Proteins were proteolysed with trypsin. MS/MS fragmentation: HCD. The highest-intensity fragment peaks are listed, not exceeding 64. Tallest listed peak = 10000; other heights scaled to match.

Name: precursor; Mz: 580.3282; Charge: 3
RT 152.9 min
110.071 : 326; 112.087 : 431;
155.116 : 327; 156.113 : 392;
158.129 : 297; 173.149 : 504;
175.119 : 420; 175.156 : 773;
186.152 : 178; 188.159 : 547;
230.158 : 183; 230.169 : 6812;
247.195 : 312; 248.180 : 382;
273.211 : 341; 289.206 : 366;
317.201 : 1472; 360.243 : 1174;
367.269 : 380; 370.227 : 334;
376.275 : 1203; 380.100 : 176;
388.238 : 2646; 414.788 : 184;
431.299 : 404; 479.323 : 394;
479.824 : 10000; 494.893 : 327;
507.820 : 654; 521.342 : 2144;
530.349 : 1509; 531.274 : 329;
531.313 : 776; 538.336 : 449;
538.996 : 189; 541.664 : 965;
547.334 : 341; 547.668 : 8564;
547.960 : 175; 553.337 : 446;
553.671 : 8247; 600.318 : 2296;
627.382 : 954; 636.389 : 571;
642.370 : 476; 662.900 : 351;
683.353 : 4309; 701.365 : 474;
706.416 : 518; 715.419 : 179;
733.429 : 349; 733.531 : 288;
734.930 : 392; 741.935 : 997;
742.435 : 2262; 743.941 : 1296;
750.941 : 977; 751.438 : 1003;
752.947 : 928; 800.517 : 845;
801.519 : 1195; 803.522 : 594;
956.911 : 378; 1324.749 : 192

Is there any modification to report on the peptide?
Yes, the peptide has a TMT 6/10/11-plex tag on the N-terminus, phosphorylation on T5, a TMT 6/10/11-plex tag on K8 and a TMT 6/10/11-plex tag on K9.

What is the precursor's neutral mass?
With 1.00728 as the proton mass, (m/z − 1.00728) × 3 = 1737.963 Da.

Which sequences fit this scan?
- [TMT6plex]-SAPDT[Phospho]PQK[TMT6plex]K[TMT6plex] | almost certain, 99%

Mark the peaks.
230.17 (whole tag) | 289.21 (a1) | 317.20 (b1) | 360.24 (a2) | 367.27 (y2²⁺) | 370.23 (b2-H2O) | 376.28 (y1) | 388.24 (b2) | 431.30 (y3²⁺) | 479.82 (y4²⁺) | 521.34 (y5-H3PO4²⁺) | 547.67 (precursor-H3PO4³⁺) | 600.32 (b4) | 627.38 (y7-H3PO4²⁺) | 662.90 (y8-H3PO4²⁺) | 683.35 (b5-H3PO4) | 733.53 (y2)

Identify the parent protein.
Uncharacterized protein (CHLRE_09g389150v5, A0A2K3DDM6), residues 657 to 665.

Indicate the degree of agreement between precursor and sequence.
The calculated value is m/z 580.3284, and the resulting error is -0.4 ppm.

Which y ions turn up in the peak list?
y1, y2, y3 and y4.